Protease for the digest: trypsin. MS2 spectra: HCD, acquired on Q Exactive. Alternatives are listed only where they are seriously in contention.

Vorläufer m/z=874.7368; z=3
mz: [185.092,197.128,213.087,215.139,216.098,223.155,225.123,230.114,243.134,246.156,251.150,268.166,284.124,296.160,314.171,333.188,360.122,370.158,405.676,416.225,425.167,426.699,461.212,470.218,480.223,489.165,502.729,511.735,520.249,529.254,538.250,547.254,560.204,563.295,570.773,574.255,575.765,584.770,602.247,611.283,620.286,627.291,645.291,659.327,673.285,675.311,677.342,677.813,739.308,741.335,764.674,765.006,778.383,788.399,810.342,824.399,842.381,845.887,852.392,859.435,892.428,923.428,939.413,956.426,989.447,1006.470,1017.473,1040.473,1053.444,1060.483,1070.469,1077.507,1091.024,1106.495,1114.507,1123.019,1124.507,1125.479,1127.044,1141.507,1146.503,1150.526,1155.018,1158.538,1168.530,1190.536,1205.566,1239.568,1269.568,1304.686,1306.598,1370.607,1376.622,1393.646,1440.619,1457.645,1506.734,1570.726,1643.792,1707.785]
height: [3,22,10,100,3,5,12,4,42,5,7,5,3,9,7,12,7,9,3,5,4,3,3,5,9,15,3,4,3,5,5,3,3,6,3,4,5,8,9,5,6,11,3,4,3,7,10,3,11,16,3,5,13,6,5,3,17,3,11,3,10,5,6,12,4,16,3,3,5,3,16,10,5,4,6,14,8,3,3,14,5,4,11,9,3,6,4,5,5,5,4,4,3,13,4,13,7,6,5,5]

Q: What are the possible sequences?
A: EIAPDM(ox)EIHLSTQANNTNFM(ox)SAR
How sure: 99%
Other candidates: none

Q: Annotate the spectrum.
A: 215.139 a2, 243.134 b2, 842.381 y7, 741.335 y6, 1006.470 y9-CH4SO, 1070.469 y9, 489.165 int(PDM(ox)E), 1123.019 y20-CH4SO^2+, 1141.507 y10, 778.383 y7-CH4SO, 1457.645 y13, 1393.646 y13-CH4SO, 956.426 y8, 225.123 b2-H2O, 333.188 y3, 739.308 int(PDM(ox)EIH), 1155.018 y20^2+, 627.291 y5, 1077.507 y10-CH4SO, 892.428 y8-CH4SO, 213.087 int(PD), 296.160 b3-H2O, 602.247 int(PDM(ox)EI), 1158.538 y21-CH4SO^2+, 480.223 y4, 251.150 int(IH), 360.122 int(PDM(ox)), 1506.734 y14-CH4SO, 314.171 b3, 563.295 y5-CH4SO, 1570.726 y14, 1190.536 y21^2+, 1643.792 y15-CH4SO, 246.156 y2, 223.155 int(IH-CO), 1707.785 y15, 1053.444 y9-NH3, 1269.568 y11, 416.225 y4-CH4SO, 1146.503 y20-NH3^2+, 1106.495 y19^2+, 1370.607 y12, 230.114 int(TQ), 989.447 b18-H2O^2+, 1440.619 y13-NH3, 1205.566 y11-CH4SO, 1040.473 y18-NH3^2+, 673.285 b6, 185.092 int(PD-CO), 284.124 int(APD), 216.098 int(NT), 645.291 a6, 845.887 y15-NH3^2+

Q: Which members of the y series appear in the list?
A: y2, y3, y4, y5, y6, y7, y8, y9, y10, y11, y12, y13, y14, y15, y19, y20 and y21.

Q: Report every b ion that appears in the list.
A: b2, b3 and b6.

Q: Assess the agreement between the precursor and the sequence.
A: Since the calculated m/z is 874.7356, the error works out to +1.4 ppm.

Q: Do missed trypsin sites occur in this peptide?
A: Zero.